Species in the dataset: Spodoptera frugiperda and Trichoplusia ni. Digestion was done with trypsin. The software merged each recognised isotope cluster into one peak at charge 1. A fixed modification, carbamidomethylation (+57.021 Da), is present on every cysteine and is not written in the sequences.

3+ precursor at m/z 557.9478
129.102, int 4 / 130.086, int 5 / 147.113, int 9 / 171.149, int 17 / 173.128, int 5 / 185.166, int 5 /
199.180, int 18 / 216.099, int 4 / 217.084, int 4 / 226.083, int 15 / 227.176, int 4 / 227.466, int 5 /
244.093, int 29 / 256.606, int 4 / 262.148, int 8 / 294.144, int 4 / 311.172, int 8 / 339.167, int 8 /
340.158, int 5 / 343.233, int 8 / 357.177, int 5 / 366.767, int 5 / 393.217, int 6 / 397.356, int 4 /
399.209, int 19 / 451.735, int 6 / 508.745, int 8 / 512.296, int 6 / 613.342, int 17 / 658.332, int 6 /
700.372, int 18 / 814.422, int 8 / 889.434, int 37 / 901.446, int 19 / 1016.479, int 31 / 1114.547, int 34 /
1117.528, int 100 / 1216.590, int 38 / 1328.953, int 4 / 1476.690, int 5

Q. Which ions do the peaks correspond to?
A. {"262.148": "y2 +SR", "399.209": "y3 +H", "512.296": "y4 +I", "613.342": "y5 +T", "700.372": "y6 +S", "814.422": "y7 +N", "901.446": "y8 +S", "1016.479": "y9 +D", "508.745": "y9++", "1117.528": "y10 +T", "1216.590": "y11 +V", "658.332": "y12++ +V", "244.093": "b2 +EN", "357.177": "b3 +I", "226.083": "b2-H2O", "339.167": "b3-H2O", "216.099": "a2", "217.084": "int TD"}

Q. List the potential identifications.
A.
1. ENIVVTDSNSTIHSR (high)

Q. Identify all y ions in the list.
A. y2, y3, y4, y5, y6, y7, y8, y9, y10, y11 and y12.

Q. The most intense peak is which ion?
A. The peak at m/z 1117.528 belongs to y10, i.e. the last 10 residues (TDSNSTIHSR), charge 1+.

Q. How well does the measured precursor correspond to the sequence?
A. Calculated m/z: 557.9481; error: -0.5 ppm.

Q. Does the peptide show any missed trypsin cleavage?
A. No site was missed.